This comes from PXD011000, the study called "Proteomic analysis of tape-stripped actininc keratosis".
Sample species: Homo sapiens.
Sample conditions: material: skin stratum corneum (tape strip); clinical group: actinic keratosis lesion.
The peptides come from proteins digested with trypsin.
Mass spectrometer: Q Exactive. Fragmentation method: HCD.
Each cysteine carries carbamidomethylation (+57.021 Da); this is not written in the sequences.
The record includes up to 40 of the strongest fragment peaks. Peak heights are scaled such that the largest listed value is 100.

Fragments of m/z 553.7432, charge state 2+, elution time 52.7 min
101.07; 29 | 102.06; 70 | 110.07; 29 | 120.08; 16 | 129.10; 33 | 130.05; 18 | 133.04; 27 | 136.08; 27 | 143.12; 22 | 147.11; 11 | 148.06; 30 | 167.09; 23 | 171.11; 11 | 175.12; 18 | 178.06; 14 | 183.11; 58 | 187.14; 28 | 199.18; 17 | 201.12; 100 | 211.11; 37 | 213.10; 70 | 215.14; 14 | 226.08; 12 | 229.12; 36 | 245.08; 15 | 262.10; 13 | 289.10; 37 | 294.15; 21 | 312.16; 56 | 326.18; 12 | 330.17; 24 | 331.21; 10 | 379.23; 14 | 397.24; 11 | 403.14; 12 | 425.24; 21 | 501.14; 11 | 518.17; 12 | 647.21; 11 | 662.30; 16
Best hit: EVTICQNNE
Reliability: 98%
Other contenders: -
Modified residues: only the fixed ones | Calculated monoisotopic mass: 1105.4710 Da | Share of listed intensity explained: 55% | Cleavages seen: 4 of 8 | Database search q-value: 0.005 | Protein: Desmocollin-1 (DSC1, Q08554) | Observed mass: 1105.472 Da | Termini: one end was not made by the enzyme | Order not shown by the fragments: E1-V2, I4-N7
Matched peaks:
101.07; 29 [Q immonium] | 102.06; 70 [a1] | 110.07; 29 [?] | 120.08; 16 [?] | 129.10; 33 [?] | 130.05; 18 [y1-H2O] | 133.04; 27 [C(cam) immonium] | 136.08; 27 [?] | 143.12; 22 [?] | 147.11; 11 [?] | 148.06; 30 [y1] | 167.09; 23 [?] | 171.11; 11 [?] | 175.12; 18 [?] | 178.06; 14 [?] | 183.11; 58 [?] | 187.14; 28 [int. TI-CO] | 199.18; 17 [?] | 201.12; 100 [a2] | 211.11; 37 [b2-H2O] | 213.10; 70 [?] | 215.14; 14 [int. TI] | 226.08; 12 [?] | 229.12; 36 [b2] | 245.08; 15 [y2-NH3] | 262.10; 13 [y2] | 289.10; 37 [int. CQ] | 294.15; 21 [?] | 312.16; 56 [b3-H2O] | 326.18; 12 [?] | 330.17; 24 [b3] | 331.21; 10 [?] | 379.23; 14 [?] | 397.24; 11 [?] | 403.14; 12 [int. CQN] | 425.24; 21 [b4-H2O] | 501.14; 11 [?] | 518.17; 12 [?] | 647.21; 11 [y5-NH3] | 662.30; 16 [?]